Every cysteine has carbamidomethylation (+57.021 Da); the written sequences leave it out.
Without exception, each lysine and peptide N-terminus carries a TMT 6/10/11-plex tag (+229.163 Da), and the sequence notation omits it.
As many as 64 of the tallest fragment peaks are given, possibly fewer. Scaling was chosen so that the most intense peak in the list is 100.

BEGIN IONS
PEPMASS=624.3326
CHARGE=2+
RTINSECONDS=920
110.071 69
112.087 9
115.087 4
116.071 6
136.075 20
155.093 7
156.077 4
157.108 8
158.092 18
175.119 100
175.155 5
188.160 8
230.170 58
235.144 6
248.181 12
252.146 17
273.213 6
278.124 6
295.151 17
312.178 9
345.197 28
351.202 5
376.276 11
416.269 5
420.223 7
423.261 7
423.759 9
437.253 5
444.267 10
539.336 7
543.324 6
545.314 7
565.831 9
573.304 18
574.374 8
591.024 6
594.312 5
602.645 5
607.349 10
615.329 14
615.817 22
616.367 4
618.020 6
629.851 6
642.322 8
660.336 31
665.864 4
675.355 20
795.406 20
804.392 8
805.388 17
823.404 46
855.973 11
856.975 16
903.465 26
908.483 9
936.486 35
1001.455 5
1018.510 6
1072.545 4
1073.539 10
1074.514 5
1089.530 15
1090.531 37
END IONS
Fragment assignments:
m/z 110.071: imm H
m/z 112.087: imm R-NH3
m/z 136.075: imm Y
m/z 157.108: y1-H2O
m/z 158.092: y1-NH3
m/z 175.119: y1
m/z 230.170: cleaved tag
m/z 295.151: y2-NH3
m/z 312.178: y2
m/z 345.197: b1
m/z 416.269: a2
m/z 444.267: b2
m/z 545.314: a3
m/z 573.304: b3
m/z 615.329: precursor-H2O(2+)
m/z 615.817: precursor-NH3(2+)
m/z 642.322: b4-H2O
m/z 660.336: b4
m/z 675.355: y5
m/z 795.406: a5
m/z 804.392: y6
m/z 805.388: b5-H2O
m/z 823.404: b5
m/z 903.465: y7
m/z 936.486: b6
m/z 1073.539: b7
Best match: DVESYIHR - 99%
Modifications: only the fixed ones
Monoisotopic mass: 1246.6509 Da
Intensity explained: 67%
Bonds covered: 7 of 7
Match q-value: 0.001
Organism: Gallus gallus
Precursor neutral mass: 1246.651 Da
Order not fixed by the main ion series: none

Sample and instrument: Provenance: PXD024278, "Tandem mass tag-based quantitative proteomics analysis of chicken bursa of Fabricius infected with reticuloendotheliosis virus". Derived from Gallus gallus. The sample: strain: specific-pathogen-free chicken; material: bursa of Fabricius; fraction: 8. Digestion of the proteins employed trypsin. Precursors were fragmented using HCD; instrument: Q Exactive Plus.